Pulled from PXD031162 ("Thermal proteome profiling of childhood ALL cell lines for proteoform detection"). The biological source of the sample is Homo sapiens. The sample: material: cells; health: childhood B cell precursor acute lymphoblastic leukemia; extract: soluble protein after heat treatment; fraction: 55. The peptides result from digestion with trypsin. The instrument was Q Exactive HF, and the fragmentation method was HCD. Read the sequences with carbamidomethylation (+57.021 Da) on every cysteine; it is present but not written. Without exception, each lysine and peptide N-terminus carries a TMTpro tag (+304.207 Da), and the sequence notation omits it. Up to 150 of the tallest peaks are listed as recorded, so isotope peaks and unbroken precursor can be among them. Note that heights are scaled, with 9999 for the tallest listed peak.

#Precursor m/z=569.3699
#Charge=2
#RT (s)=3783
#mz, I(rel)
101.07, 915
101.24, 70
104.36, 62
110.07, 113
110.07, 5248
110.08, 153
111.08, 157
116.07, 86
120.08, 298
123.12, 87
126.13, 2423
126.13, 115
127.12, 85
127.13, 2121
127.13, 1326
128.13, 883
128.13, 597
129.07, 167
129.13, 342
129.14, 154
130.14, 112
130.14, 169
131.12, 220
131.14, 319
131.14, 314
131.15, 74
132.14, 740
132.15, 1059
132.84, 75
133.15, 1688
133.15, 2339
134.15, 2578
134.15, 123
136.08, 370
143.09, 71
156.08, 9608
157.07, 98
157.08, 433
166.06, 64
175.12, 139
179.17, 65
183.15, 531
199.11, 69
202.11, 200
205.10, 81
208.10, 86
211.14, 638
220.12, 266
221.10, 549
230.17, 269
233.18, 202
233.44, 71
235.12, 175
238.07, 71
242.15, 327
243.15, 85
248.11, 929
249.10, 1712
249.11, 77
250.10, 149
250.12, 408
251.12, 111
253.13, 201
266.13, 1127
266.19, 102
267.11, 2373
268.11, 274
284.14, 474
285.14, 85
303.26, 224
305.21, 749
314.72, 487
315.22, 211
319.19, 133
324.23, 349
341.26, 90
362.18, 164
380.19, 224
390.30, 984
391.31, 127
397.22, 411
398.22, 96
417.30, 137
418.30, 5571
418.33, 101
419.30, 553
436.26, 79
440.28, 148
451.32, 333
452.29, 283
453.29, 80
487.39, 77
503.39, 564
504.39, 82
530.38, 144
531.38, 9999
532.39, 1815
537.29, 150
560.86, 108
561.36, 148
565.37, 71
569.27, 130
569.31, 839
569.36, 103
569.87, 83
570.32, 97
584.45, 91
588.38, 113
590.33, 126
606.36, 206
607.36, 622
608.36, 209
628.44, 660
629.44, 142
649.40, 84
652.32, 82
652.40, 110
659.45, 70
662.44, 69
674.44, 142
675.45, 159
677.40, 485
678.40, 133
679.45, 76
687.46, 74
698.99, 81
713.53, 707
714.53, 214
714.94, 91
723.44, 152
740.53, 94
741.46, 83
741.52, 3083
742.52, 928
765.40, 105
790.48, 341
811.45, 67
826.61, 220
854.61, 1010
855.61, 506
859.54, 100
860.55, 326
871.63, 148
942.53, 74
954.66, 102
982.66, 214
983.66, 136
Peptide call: LIPILQH (95%)
PTMs: only the fixed ones
Calculated monoisotopic mass: 1136.7242 Da
Observed mass: 1136.725 Da
Labelled peaks:
- imm Q, 101.07
- imm H, 110.07
- imm H+i, 111.08
- reporter ion, 126.13
- reporter ion, 126.13
- reporter ion, 127.12
- reporter ion, 127.13
- reporter ion, 127.13
- reporter ion, 128.13
- reporter ion, 128.13
- reporter ion, 129.13
- reporter ion, 129.14
- reporter ion, 130.14
- reporter ion, 130.14
- reporter ion, 131.14
- reporter ion, 131.14
- reporter ion, 131.15
- reporter ion, 132.14
- reporter ion, 132.15
- reporter ion, 133.15
- reporter ion, 133.15
- reporter ion, 134.15
- reporter ion, 134.15
- y1, 156.08
- y1+i, 157.08
- int. IP-CO, 183.15
- int. IP, 211.14
- int. LQ, 242.15
- int. LQ+i, 243.15
- y2-H2O, 266.13
- y2-NH3, 267.11
- y2-NH3+i, 268.11
- y2, 284.14
- y2+i, 285.14
- tag ion, 305.21
- int. IPI, 324.23
- y3-NH3, 380.19
- a1, 390.30
- a1+i, 391.31
- y3, 397.22
- y3+i, 398.22
- b1, 418.30
- b1+i, 419.30
- int. PILQ, 452.29
- int. PILQ+i, 453.29
- a2, 503.39
- a2+i, 504.39
- b2, 531.38
- b2+i, 532.39
- parent-NH3²⁺, 560.86
- parent-NH3²⁺+i, 561.36
- y5-NH3, 590.33
- y5, 607.36
- y5+i, 608.36
- b3, 628.44
- b3+i, 629.44
- a4, 713.53
- a4+i, 714.53
- b4, 741.52
- b4+i, 742.52
- a5, 826.61
- b5, 854.61
- b5+i, 855.61
- a6, 954.66
- b6, 982.66